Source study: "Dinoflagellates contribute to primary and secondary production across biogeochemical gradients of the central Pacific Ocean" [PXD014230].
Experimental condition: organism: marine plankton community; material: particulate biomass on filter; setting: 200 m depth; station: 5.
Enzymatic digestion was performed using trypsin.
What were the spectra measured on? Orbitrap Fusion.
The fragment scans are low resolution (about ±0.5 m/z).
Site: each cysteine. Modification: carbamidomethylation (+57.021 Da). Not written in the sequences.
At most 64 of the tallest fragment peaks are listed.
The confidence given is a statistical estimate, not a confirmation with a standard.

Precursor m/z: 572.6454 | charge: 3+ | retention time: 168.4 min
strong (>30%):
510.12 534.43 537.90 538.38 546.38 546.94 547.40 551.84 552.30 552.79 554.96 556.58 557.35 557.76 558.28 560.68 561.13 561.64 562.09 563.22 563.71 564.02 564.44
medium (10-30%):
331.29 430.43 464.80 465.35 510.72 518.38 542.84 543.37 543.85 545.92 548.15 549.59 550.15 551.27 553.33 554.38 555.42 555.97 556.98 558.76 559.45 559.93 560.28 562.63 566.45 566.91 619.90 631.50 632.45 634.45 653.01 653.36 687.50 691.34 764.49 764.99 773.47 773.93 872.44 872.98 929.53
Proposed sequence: (me2)-GVFVDLEPTVIDEVR
Conf.: very low
Neutral mass: 1714.914 Da
Labelled peaks:
546.38: b5
534.43: b10-18(2+)
518.38: y4
464.80: y8(2+)
543.37: b10(2+)
566.91: prec-18(3+)